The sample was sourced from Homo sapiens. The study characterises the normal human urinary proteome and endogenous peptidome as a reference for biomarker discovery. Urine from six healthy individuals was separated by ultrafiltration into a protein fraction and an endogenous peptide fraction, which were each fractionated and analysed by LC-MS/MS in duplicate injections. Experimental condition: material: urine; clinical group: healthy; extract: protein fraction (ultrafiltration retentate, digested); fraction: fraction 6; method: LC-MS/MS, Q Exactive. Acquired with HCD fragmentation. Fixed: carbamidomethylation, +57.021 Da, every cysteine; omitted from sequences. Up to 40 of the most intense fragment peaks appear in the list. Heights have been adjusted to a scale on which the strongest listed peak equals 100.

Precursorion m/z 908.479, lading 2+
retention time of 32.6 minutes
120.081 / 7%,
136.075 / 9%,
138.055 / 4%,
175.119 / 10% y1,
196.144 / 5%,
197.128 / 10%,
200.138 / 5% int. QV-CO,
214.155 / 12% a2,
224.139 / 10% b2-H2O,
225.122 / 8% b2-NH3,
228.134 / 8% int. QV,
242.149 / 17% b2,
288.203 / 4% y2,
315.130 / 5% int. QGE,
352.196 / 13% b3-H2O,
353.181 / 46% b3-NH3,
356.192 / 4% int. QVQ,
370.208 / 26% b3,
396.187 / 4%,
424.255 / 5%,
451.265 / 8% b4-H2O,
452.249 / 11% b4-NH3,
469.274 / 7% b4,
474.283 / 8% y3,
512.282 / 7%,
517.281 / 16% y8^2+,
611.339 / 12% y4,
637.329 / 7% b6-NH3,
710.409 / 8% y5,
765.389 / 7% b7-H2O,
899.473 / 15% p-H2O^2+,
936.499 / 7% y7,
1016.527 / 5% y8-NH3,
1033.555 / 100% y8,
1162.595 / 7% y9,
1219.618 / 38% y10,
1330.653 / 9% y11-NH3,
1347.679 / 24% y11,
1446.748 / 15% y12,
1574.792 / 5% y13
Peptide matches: {"QLQVQGEPPEVHWLR": "99%"}
Calculated mass: 1814.9428 Da | Cleavages seen: 12 of 14 | Protein match: Tyrosine-protein kinase receptor UFO (AXL, P30530) | Species: Homo sapiens | Measured neutral mass: 1814.943 Da